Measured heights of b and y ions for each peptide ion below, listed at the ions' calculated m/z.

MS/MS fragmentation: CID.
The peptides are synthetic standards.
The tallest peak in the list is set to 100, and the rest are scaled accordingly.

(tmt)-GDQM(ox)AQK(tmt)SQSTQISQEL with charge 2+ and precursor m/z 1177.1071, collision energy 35
    402.219 / 50 b2
    530.277 / 10 b3
    818.425 / 10 y7
    876.408 / 10 b6
    882.951 / 100 b12(2+)
    939.493 / 70 b13(2+)
    983.009 / 20 b14(2+)
    1047.038 / 30 b15(2+)
    1111.560 / 60 b16(2+)
    1120.548 / 10 y10
    1233.666 / 20 b7
    1448.757 / 10 b9
    1477.806 / 20 y11
    1951.996 / 10 y15

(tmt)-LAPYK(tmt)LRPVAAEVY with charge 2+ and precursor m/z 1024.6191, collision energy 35
    343.254 / 11 b1
    414.291 / 17 b2
    651.335 / 7 y6
    674.407 / 2 b4
    687.919 / 1 y10(2+)
    699.455 / 2 b8(2+)
    748.388 / 6 y7
    784.508 / 9 b10(2+)
    817.977 / 19 y12(2+)
    820.027 / 12 b11(2+)
    853.496 / 23 y13(2+)
    884.548 / 100 b12(2+)
    904.489 / 7 y8
    934.082 / 42 b13(2+)
    1017.573 / 2 y9
    1031.665 / 4 b5
    1144.749 / 5 b6
    1300.851 / 5 b7
    1374.831 / 4 y10
    1496.972 / 1 b9
    1537.894 / 2 y11
    1634.947 / 41 y12
    1639.046 / 1 b11
    1705.984 / 16 y13

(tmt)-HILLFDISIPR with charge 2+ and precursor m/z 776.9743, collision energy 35
    272.172 / 3 y2
    367.229 / 23 b1
    385.256 / 1 y3
    427.279 / 2 b5(2+)
    472.288 / 7 y4
    480.313 / 19 b2
    484.792 / 6 b6(2+)
    541.334 / 3 b7(2+)
    584.850 / 2 b8(2+)
    585.372 / 100 y5
    593.397 / 16 b3
    593.863 / 5 y10(2+)
    641.392 / 6 b9(2+)
    689.918 / 3 b10(2+)
    700.399 / 11 y6
    706.481 / 22 b4
    847.467 / 15 y7
    853.550 / 8 b5
    960.551 / 20 y8
    968.577 / 71 b6
    1073.635 / 31 y9
    1081.661 / 4 b7
    1168.693 / 6 b8
    1186.719 / 20 y10
    1281.777 / 1 b9
    1378.830 / 3 b10

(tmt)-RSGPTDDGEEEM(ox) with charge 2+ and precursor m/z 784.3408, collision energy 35
    295.096 / 6 y2
    386.271 / 12 b1
    422.230 / 26 b6(2+)
    424.138 / 3 y3
    473.303 / 4 b2
    479.743 / 58 b7(2+)
    508.254 / 3 b8(2+)
    530.325 / 11 b3
    572.775 / 17 b9(2+)
    610.202 / 26 y5
    627.378 / 8 b4
    637.297 / 51 b10(2+)
    701.818 / 100 b11(2+)
    725.229 / 26 y6
    728.425 / 6 b5
    843.452 / 60 b6
    941.304 / 4 y8
    958.479 / 84 b7
    1015.501 / 4 b8
    1038.357 / 2 y9
    1095.378 / 4 y10
    1144.543 / 9 b9
    1273.586 / 5 b10
    1402.628 / 3 b11

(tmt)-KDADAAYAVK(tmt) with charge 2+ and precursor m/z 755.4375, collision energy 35
    358.265 / 2 b1
    376.276 / 100 y1
    426.263 / 7 y6(2+)
    473.292 / 45 b2
    475.344 / 2 y2
    482.750 / 2 b7(2+)
    544.329 / 6 b3
    546.381 / 13 y3
    567.803 / 4 b9(2+)
    576.809 / 10 y9(2+)
    659.356 / 5 b4
    709.445 / 2 y4
    851.519 / 9 y6
    964.494 / 4 b7
    966.546 / 2 y7
    1037.583 / 2 y8
    1134.599 / 58 b9
    1152.610 / 15 y9

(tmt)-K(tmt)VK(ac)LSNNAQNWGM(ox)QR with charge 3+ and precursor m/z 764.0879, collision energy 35
    294.218 / 8 b1(2+)
    303.178 / 5 y2
    343.752 / 11 b2(2+)
    428.805 / 75 b3(2+)
    450.213 / 4 y3
    485.347 / 57 b4(2+)
    503.730 / 2 y8(2+)
    507.234 / 22 y4
    528.863 / 27 b5(2+)
    560.751 / 3 y9(2+)
    585.884 / 30 b6(2+)
    587.428 / 12 b1
    617.773 / 3 y10(2+)
    642.906 / 100 b7(2+)
    661.289 / 2 y11(2+)
    678.424 / 82 b8(2+)
    686.497 / 15 b2
    693.314 / 23 y5
    717.831 / 5 y12(2+)
    799.475 / 72 b10(2+)
    802.884 / 2 y13(2+)
    807.357 / 27 y6
    856.602 / 11 b3
    892.515 / 34 b11(2+)
    921.025 / 6 b12(2+)
    935.415 / 20 y7
    969.686 / 13 b4
    994.543 / 12 b13(2+)
    1006.452 / 16 y8
    1056.718 / 11 b5
    1058.572 / 20 b14(2+)
    1120.495 / 10 y9
    1170.761 / 10 b6
    1234.538 / 5 y10
    1284.804 / 3 b7
    1321.570 / 9 y11
    1355.841 / 5 b8
    1434.654 / 2 y12

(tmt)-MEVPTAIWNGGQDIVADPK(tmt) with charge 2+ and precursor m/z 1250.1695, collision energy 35
    361.211 / 2 b1
    376.276 / 8 y1
    473.328 / 100 y2
    490.253 / 20 b2
    586.330 / 1 y9(2+)
    588.355 / 5 y3
    589.322 / 24 b3
    659.393 / 6 y4
    686.374 / 2 b4
    758.461 / 6 y5
    787.422 / 9 b5
    821.444 / 2 y13(2+)
    856.962 / 2 y14(2+)
    858.459 / 18 b6
    871.545 / 8 y6
    907.486 / 1 y15(2+)
    956.012 / 2 y16(2+)
    971.543 / 24 b7
    986.572 / 6 y7
    1005.547 / 7 y17(2+)
    1070.068 / 2 y18(2+)
    1114.631 / 6 y8
    1157.623 / 14 b8
    1171.652 / 7 y9
    1228.673 / 11 y10
    1271.666 / 6 b9
    1328.687 / 2 b10
    1342.716 / 8 y11
    1385.708 / 2 b11
    1513.767 / 4 b12
    1528.796 / 13 y12
    1628.794 / 13 b13
    1641.880 / 5 y13
    1712.917 / 3 y14
    1741.878 / 7 b14
    1840.947 / 10 b15
    1911.017 / 15 y16
    1911.984 / 18 b16

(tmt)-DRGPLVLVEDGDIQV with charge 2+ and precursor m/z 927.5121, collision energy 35
    345.197 / 4 b1
    359.229 / 1 y3
    490.808 / 6 b7(2+)
    501.298 / 2 b2
    540.342 / 5 b8(2+)
    604.864 / 8 b9(2+)
    662.377 / 60 b10(2+)
    690.888 / 3 b11(2+)
    748.401 / 100 b12(2+)
    755.417 / 1 y14(2+)
    768.457 / 6 b5
    804.943 / 19 b13(2+)
    867.525 / 10 b6
    868.973 / 35 b14(2+)
    874.415 / 2 y8
    980.609 / 8 b7
    1079.677 / 9 b8
    1208.720 / 5 b9
    1323.747 / 6 b10
    1495.795 / 5 b12
    1509.827 / 3 y14
    1608.879 / 5 b13